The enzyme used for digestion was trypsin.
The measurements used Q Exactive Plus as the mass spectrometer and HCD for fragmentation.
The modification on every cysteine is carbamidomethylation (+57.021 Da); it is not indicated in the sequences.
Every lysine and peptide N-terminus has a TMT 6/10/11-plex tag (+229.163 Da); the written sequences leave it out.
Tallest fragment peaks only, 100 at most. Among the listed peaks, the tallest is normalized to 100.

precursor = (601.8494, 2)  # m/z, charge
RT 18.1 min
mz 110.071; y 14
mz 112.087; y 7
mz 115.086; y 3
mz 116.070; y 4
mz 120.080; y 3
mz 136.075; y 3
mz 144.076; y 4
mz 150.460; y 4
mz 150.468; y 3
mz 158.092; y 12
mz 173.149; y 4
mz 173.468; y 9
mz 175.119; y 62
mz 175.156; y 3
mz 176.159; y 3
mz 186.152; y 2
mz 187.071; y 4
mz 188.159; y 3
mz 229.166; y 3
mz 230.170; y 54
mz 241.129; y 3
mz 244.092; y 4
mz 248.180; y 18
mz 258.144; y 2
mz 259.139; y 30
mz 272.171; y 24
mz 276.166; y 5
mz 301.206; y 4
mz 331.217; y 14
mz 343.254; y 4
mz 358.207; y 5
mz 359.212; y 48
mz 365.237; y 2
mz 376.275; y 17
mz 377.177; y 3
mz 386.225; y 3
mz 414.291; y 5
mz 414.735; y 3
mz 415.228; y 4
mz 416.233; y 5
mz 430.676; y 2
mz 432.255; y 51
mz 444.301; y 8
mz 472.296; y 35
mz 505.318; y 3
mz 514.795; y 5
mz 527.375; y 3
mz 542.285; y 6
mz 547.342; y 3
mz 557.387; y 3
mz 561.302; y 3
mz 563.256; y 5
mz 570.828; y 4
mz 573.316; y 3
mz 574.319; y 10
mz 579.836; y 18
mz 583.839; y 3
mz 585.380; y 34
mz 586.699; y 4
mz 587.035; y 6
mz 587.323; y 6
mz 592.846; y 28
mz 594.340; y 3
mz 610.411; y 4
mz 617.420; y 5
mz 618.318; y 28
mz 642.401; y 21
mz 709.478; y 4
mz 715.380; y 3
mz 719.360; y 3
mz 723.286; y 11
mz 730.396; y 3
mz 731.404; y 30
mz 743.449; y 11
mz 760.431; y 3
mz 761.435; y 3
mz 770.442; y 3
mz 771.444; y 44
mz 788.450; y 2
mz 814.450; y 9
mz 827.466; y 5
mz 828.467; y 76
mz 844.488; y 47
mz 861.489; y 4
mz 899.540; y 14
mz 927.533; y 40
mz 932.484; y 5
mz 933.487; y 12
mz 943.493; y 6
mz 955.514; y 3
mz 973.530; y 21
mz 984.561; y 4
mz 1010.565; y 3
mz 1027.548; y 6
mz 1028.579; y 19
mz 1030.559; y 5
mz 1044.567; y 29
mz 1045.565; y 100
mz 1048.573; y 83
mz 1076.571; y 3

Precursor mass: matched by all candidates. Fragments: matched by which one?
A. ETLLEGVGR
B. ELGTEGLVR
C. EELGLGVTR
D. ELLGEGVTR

D

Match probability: 99%
Assigned peaks:
m/z 112.087: immonium R-NH3
m/z 158.092: y1-NH3
m/z 175.119: y1
m/z 187.071: int GE
m/z 230.170: cleaved tag
m/z 244.092: int GEG
m/z 258.144: int GVT
m/z 259.139: y2-NH3
m/z 276.166: y2
m/z 331.217: a1
m/z 358.207: y3-NH3
m/z 359.212: b1
m/z 415.228: y4-NH3
m/z 432.255: y4
m/z 444.301: a2
m/z 472.296: b2
m/z 557.387: a3
m/z 561.302: y5
m/z 585.380: b3
m/z 592.846: p-H2O^2+
m/z 618.318: y6
m/z 642.401: b4
m/z 731.404: y7
m/z 743.449: a5
m/z 771.444: b5
m/z 827.466: y8-NH3
m/z 828.467: b6
m/z 844.488: y8
m/z 899.540: a7
m/z 927.533: b7
m/z 1010.565: b8-H2O
m/z 1028.579: b8